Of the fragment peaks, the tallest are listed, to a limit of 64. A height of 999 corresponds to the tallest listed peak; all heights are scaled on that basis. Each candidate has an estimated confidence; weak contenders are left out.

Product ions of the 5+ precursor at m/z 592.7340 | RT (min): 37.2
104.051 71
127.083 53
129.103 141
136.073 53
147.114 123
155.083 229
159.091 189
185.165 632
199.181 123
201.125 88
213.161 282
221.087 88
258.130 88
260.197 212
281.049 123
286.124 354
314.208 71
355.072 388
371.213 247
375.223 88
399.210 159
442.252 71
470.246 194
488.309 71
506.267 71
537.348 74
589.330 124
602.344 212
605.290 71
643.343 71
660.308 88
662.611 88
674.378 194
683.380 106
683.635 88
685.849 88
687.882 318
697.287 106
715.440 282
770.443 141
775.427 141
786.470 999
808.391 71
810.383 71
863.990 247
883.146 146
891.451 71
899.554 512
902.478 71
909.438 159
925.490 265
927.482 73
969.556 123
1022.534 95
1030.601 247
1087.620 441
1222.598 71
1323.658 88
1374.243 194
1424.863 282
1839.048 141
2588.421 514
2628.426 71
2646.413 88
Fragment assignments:
  147.114 y1
  375.223 y3
  674.378 y6
  775.427 y7
  1424.863 y13
  770.443 y14^2+
  1839.048 y16
  969.556 y17^2+
  2646.413 y24
  1374.243 y25^2+
  213.161 b2
  314.208 b3
  909.438 b9
  1022.534 b10
  129.103 y1-18
  2628.426 y24-18
  185.165 a2
  589.330 prec-17^5+
  159.091 imm. W
Candidate: LVTGGTENHLVLWDLRPLGLTGNKVEK 0.90
Mods: none
Theoretical neutral mass: 2958.6291 Da
Error: +1.5 ppm
Share of listed intensity explained: 29%
Neutral mass: 2958.634 Da
Residues the ladder does not order: L1-V2, G4-H9, L12-W13, L15-L20, G22-K24, V25-E26

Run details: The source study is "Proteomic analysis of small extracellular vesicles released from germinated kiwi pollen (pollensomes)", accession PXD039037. The sample derives from Actinidia chinensis. The sample: material: extracellular vesicles from pollen; treatment: germinated pollen; medium: germination medium (10% sucrose, boric acid, calcium nitrate). Enzyme used for proteolysis: trypsin. The measurements were made on TripleTOF 6600.